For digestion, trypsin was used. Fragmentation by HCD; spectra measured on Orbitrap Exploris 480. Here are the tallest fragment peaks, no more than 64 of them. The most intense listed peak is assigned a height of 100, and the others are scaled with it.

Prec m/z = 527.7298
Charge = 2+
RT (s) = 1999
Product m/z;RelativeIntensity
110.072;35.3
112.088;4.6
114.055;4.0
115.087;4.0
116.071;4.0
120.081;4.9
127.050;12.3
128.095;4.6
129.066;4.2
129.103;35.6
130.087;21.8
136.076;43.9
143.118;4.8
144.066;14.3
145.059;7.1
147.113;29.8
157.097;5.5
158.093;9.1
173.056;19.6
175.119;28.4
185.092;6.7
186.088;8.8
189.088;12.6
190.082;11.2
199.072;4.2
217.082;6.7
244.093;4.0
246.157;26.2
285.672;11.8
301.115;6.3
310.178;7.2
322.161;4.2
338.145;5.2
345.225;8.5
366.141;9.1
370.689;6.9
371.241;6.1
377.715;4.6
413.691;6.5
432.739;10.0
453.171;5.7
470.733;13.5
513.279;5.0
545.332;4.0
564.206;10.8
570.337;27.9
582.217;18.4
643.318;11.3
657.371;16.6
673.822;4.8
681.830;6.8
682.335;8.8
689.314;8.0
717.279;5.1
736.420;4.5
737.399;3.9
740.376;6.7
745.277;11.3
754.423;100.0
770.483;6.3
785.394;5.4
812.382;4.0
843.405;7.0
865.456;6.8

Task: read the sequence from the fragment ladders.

The neutral mass of the precursor (m/z 527.7298, 2+) is 1053.445 Da.

y series, read from the C-terminus, beginning at water plus a proton (19.018):
y1 147.113: +128.095 = K
y2 310.178: +163.065 = Y
y ion 689.314: +379.136 = residues left unassigned
From the end of the y ladder to the whole peptide (MH+): 365.14 = residues left unassigned

b-ion ladder, read starting at the N-terminus, from a single proton (1.007):
b1 114.055: +113.048 = A with the terminal +42.01
b3 366.141: +252.086 = tentatively D + H, order unknown
b4 453.171: +87.030 = S
b5 582.217: +129.046 = E
b6 745.277: +163.060 = Y
What remains between the final b ion and the whole peptide (MH+, less water)? 291.16 = tentatively K + Y, order unknown

Partial sequence: [Acetyl]-A[252.086 Da]SEYYK.

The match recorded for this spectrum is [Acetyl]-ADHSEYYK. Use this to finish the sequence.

252.086 = DH (calculated 252.086)
Whole peptide: calculated 1053.440 Da, measured 1053.445.

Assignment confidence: confident
Labelled peaks: 147.113 y1 | 310.178 y2 | 689.314 y5 | 413.691 y6 2+ | 114.055 b1 | 366.141 b3 | 453.171 b4 | 582.217 b5 | 745.277 b6 | 129.103 y1-H2O | 130.087 y1-NH3 | 564.206 b5-H2O | 338.145 a3 | 110.072 imm(H) | 136.076 imm(Y)